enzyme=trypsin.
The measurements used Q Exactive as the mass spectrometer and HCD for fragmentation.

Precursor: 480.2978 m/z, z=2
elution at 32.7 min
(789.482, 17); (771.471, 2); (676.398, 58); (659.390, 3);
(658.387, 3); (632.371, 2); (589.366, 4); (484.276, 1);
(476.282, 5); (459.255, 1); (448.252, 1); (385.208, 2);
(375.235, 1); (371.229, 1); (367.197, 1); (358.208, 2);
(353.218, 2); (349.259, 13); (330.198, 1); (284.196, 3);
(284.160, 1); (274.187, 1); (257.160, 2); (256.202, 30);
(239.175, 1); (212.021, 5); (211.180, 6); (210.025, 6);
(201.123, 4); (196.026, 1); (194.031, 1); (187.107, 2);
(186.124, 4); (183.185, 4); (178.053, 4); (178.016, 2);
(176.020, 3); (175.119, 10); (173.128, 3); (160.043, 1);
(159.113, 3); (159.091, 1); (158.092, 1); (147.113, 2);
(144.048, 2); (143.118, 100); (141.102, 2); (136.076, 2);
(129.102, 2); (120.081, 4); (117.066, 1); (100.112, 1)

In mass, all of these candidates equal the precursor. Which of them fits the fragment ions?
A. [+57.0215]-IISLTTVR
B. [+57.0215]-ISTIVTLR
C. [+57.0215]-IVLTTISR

A, that is, [+57.0215]-IISLTTVR. Matched b and y ions per candidate: 9 for A, 2 for B and 4 for C.

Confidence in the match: probable
Annotated peaks: {"143.118": "a(1)", "158.092": "y(1)-NH3", "173.128": "int IS-CO", "175.119": "y(1)", "201.123": "int IS", "256.202": "a(2)", "257.160": "y(2)-NH3", "274.187": "y(2)", "284.196": "b(2)", "353.218": "b(3)-H2O", "358.208": "y(3)-NH3", "371.229": "b(3)", "375.235": "y(3)", "459.255": "y(4)-NH3", "476.282": "y(4)", "589.366": "y(5)", "658.387": "y(6)-H2O", "676.398": "y(6)", "771.471": "y(7)-H2O", "789.482": "y(7)"}